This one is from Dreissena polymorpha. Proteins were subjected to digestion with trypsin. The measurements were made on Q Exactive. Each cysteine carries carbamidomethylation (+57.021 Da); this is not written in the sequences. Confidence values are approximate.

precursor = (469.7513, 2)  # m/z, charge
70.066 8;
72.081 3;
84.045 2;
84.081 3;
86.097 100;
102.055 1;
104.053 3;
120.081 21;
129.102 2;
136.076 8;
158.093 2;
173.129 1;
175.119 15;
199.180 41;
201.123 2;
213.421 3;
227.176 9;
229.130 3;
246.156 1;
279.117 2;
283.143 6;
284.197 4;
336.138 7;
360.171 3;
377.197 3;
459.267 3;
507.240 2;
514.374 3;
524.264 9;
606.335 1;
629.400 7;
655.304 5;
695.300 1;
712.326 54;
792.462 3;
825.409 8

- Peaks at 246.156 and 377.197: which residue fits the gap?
  Gap of 131.041 observed, consistent with residue mass 131.040 for methionine (M).

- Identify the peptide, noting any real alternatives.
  {"LLGMFMAR": "secure"}

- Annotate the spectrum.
  immonium L/I at 86.097; immonium M at 104.053; immonium F at 120.081; y1-NH3 at 158.093; y1 at 175.119; a2 at 199.180; b2 at 227.176; y2-NH3 at 229.130; y2 at 246.156; internal MF at 279.117; b3 at 284.197; internal GMF at 336.138; y3-NH3 at 360.171; y3 at 377.197; y4-NH3 at 507.240; y4 at 524.264; y5 at 655.304; y6-NH3 at 695.300; y6 at 712.326; y7 at 825.409

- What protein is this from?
  Programmed cell death protein 4 (DPMN_027313, A0A9D4LV15), residues 147 to 154.

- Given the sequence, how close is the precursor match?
  +0.3 ppm, based on a calculated m/z of 469.7512.

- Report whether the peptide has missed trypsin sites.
  It has none.

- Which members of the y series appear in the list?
  y1, y2, y3, y4, y5, y6 and y7.